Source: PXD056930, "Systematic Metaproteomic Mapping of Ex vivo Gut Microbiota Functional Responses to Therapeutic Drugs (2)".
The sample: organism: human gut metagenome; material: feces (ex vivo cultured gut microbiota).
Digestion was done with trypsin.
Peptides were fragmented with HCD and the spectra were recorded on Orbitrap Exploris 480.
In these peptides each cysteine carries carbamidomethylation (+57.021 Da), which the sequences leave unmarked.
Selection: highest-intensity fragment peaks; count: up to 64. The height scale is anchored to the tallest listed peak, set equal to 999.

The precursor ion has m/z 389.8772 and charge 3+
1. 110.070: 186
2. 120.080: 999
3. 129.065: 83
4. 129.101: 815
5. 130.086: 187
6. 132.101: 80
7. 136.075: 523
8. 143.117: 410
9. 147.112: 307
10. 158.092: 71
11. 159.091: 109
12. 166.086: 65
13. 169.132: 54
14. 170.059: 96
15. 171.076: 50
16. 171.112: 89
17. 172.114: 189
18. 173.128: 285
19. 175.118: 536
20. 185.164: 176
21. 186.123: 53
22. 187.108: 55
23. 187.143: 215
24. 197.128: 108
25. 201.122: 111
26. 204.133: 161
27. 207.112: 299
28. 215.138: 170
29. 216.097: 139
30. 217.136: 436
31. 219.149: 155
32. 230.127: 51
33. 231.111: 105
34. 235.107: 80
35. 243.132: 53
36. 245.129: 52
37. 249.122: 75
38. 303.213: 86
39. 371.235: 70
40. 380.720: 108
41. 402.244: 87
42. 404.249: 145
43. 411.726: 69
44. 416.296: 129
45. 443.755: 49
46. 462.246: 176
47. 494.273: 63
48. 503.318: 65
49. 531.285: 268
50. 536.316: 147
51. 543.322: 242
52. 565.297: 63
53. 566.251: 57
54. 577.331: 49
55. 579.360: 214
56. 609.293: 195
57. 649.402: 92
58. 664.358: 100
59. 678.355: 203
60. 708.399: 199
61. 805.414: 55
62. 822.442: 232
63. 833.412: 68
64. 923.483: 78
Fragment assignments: {"y1 +R": 175.118, "y2 +K": 303.213, "y3 +L": 416.296, "y4 +Y": 579.360, "y5 +E": 708.399, "y6 +N": 822.442, "y6 2+": 411.726, "y7 +T": 923.483, "y7 2+": 462.246, "b2 +ML": 245.129, "y1-NH3": 158.092, "y6-NH3": 805.414, "a2": 217.136, "immonium Y": 136.075}
Top hit: MLTNEYLKR [0.99]
Modified residues: none | Chemical formula: C51H86N14O15S | Error: -1.7 ppm | Intensity explained: 26% | Cleavages seen: 7 of 8 | Neutral mass: 1166.610 Da | Order not fixed by the main ion series: M1-L2